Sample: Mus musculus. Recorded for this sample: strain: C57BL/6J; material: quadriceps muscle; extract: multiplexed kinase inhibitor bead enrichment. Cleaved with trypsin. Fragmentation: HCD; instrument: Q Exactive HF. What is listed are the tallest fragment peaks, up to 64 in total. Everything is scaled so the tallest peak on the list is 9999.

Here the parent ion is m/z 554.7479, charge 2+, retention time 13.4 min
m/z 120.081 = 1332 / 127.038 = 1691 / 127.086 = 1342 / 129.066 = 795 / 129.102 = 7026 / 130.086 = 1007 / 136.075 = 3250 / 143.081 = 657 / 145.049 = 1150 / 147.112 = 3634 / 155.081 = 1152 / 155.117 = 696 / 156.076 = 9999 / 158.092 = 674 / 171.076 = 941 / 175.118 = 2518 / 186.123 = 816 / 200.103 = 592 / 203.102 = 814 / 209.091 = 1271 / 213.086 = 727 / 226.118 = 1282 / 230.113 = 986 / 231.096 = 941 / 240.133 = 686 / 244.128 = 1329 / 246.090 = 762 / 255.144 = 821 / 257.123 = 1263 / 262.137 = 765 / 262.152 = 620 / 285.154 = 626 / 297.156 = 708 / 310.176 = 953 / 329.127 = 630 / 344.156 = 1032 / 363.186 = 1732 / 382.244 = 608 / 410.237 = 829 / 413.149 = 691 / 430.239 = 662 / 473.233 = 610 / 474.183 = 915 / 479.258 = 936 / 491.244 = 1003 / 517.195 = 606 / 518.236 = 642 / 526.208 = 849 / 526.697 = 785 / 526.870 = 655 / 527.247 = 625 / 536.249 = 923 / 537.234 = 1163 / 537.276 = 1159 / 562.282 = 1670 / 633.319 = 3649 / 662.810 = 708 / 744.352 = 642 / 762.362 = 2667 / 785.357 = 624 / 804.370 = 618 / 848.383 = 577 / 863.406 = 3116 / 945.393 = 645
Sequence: GGMTEAAQTDK
Probability: 0.99
Other candidates: none close
PTMs: none
Elemental formula: C43H73N13O19S
Calculated monoisotopic mass: 1107.4866 Da
Precursor mass error: -4.9 ppm
Intensity explained: 35%
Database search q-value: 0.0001
Protein: BAG family molecular chaperone regulator 3 (Bag3, Q9JLV1)
Protein positions: 142-152
Observed mass: 1107.481 Da
Order taken from the database: G1-M3
What each peak is:
m/z 120.081 = 1332 [none] / 127.038 = 1691 [none] / 127.086 = 1342 [none] / 129.066 = 795 [none] / 129.102 = 7026 [y1-H2O] / 130.086 = 1007 [y1-NH3] / 136.075 = 3250 [none] / 143.081 = 657 [none] / 145.049 = 1150 [none] / 147.112 = 3634 [y1] / 155.081 = 1152 [none] / 155.117 = 696 [none] / 156.076 = 9999 [none] / 158.092 = 674 [none] / 171.076 = 941 [none] / 175.118 = 2518 [none] / 186.123 = 816 [none] / 200.103 = 592 [none] / 203.102 = 814 [none] / 209.091 = 1271 [none] / 213.086 = 727 [none] / 226.118 = 1282 [none] / 230.113 = 986 [none] / 231.096 = 941 [none] / 240.133 = 686 [none] / 244.128 = 1329 [y2-H2O] / 246.090 = 762 [b3] / 255.144 = 821 [none] / 257.123 = 1263 [none] / 262.137 = 765 [y2] / 262.152 = 620 [none] / 285.154 = 626 [none] / 297.156 = 708 [none] / 310.176 = 953 [none] / 329.127 = 630 [b4-H2O] / 344.156 = 1032 [none] / 363.186 = 1732 [y3] / 382.244 = 608 [none] / 410.237 = 829 [none] / 413.149 = 691 [none] / 430.239 = 662 [none] / 473.233 = 610 [y4-H2O] / 474.183 = 915 [none] / 479.258 = 936 [none] / 491.244 = 1003 [y4] / 517.195 = 606 [none] / 518.236 = 642 [none] / 526.208 = 849 [none] / 526.697 = 785 [none] / 526.870 = 655 [none] / 527.247 = 625 [none] / 536.249 = 923 [none] / 537.234 = 1163 [none] / 537.276 = 1159 [none] / 562.282 = 1670 [y5] / 633.319 = 3649 [y6] / 662.810 = 708 [none] / 744.352 = 642 [y7-H2O] / 762.362 = 2667 [y7] / 785.357 = 624 [none] / 804.370 = 618 [none] / 848.383 = 577 [none] / 863.406 = 3116 [y8] / 945.393 = 645 [none]